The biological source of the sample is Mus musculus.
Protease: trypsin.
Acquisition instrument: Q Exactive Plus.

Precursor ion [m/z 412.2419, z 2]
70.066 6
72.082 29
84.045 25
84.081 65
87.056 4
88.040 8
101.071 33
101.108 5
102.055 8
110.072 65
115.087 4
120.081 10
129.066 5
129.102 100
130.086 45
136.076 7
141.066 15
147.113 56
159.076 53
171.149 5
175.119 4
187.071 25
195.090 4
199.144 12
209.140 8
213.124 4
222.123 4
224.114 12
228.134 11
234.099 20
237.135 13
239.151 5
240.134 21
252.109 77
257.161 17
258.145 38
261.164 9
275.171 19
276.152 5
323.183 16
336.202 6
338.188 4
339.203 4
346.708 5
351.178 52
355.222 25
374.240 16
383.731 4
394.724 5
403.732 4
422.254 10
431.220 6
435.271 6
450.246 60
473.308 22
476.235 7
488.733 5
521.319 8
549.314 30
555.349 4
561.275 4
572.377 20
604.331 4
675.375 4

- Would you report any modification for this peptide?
  Modifications to report: none.

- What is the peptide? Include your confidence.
  GGHVVVQK
Estimated probability: 0.99

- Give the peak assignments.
  72.082 [immonium V] | 84.045 [immonium Q-NH3] | 84.081 [immonium K-NH3] | 87.056 [a2+] | 101.071 [immonium Q] | 101.108 [immonium K] | 110.072 [immonium H] | 129.102 [y1-H2O+] | 130.086 [y1-NH3+] | 147.113 [y1+] | 171.149 [int(VV-CO)] | 199.144 [int(VV)] | 209.140 [int(HV-CO)] | 224.114 [a3+] | 228.134 [int(VQ)] | 234.099 [b3-H2O+] | 237.135 [int(HV)] | 252.109 [b3+] | 257.161 [y2-H2O+] | 258.145 [y2-NH3+] | 275.171 [y2+] | 323.183 [a4+] | 336.202 [int(HVV)] | 346.708 [y6-NH3++] | 351.178 [b4+] | 355.222 [y6++] | 374.240 [y3+] | 383.731 [y7++] | 403.732 [prec-NH3++] | 422.254 [a5+] | 435.271 [int(HVVV)] | 450.246 [b5+] | 473.308 [y4+] | 521.319 [a6+] | 549.314 [b6+] | 555.349 [y5-NH3+] | 572.377 [y5+]

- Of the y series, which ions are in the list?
  y1, y2, y3, y4, y5, y6 and y7.

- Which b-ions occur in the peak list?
  b3, b4, b5 and b6.